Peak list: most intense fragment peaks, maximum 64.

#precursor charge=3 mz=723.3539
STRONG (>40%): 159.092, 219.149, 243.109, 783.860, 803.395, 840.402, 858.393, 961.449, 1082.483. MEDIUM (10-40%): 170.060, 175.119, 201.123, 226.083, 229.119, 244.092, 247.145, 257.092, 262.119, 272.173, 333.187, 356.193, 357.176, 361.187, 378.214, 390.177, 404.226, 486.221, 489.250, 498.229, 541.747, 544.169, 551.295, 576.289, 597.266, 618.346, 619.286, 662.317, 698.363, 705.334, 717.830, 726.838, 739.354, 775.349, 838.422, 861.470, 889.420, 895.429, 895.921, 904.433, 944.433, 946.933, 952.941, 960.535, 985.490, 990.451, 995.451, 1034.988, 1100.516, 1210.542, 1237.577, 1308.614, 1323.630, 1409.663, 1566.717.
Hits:
  VFNQLNELQSHC[Carbamidomethyl]FFAASR | very strong
Modifications: carbamidomethylation on C12
Theoretical neutral mass: 2167.0269 Da
Precursor error: +6.0 ppm
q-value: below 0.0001
Measured neutral mass: 2167.040 Da
Order taken from the database: A16-S17
What each peak is: 175.119 y1, 219.149 a2, 226.083 int NE-H2O, 243.109 int NQ, 244.092 int NE, 247.145 b2, 262.119 int FN, 333.187 y3, 356.193 int NQL, 357.176 int LNE, 361.187 b3, 390.177 int FNQ, 404.226 y4, 489.250 b4, 498.229 y8(2+), 541.747 y9(2+), 551.295 y5, 597.266 y10-NH3(2+), 662.317 y11(2+), 698.363 y6, 717.830 y12-H2O(2+), 726.838 y12(2+), 775.349 y13-NH3(2+), 783.860 y13(2+), 840.402 y14(2+), 858.393 y7, 895.429 y15-H2O(2+), 895.921 y15-NH3(2+), 904.433 y15(2+), 952.941 y16-NH3(2+), 961.449 y16(2+), 995.451 y8, 1034.988 y17(2+), 1082.483 y9, 1210.542 y10, 1323.630 y11, 1566.717 y13

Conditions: Source organism: Photorhabdus laumondii. The protease here was trypsin. The data come from Q Exactive.